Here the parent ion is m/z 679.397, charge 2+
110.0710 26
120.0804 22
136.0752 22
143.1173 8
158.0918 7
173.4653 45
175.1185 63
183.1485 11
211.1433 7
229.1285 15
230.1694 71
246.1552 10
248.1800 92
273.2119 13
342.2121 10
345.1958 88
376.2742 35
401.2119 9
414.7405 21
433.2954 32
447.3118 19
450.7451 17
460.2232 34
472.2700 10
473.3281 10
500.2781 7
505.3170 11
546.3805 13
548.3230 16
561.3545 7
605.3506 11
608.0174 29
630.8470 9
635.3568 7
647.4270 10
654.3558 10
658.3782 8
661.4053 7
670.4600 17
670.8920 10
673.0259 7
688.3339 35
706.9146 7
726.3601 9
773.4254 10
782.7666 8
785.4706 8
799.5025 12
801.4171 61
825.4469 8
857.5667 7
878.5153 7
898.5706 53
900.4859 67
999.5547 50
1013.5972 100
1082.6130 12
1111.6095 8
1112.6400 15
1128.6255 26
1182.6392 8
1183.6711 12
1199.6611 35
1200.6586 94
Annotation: y9 (1013.5972) | b1 (345.1958) | tag ion (230.1694) | b6 (900.4859) | y1 (175.1185) | b5 (801.4171) | y8 (898.5706) | b7 (999.5547) | b4 (688.3339) | b2 (460.2232) | y6 (670.4600) | b8 (1112.6400) | y2-NH3 (229.1285) | y7 (799.5025) | b9 (1183.6711) | a5 (773.4254) | y3-NH3 (342.2121) | y2 (246.1552) | y1-NH3 (158.0918)
Hits:
1. [+229.1629]-N[+0.9840]DVELVVLAR | confident
PTMs: a TMT 6/10/11-plex tag on the N-terminus and deamidation on N1
Formula: C57[13C]4H105N14[15N]O19
Explained intensity: 48%
Backbone bonds with an ion: 9 of 9
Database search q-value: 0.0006
Source protein: Formyltetrahydrofolate deformylase-like protein (CTHT_0010500, G0S0M1)
Residues the ladder does not order: none

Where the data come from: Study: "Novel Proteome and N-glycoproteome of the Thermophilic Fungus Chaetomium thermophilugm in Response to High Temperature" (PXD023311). organism=Thermochaetoides thermophila. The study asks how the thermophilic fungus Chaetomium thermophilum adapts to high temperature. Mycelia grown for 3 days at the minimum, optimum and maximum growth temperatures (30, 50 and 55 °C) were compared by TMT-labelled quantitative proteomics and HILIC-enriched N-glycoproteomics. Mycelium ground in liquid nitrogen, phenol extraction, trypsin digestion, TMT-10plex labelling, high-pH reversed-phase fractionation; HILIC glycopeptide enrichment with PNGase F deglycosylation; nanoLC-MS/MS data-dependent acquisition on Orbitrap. Sample details: strain: CGMCC 3.17990; material: mycelium; medium: CCM medium; time: 3 days growth; temperature: 30, 50 and 55 °C mixed in one TMT set; fraction: 7. Cleaved with trypsin. The instrument was Q Exactive Plus, and the fragmentation method was HCD.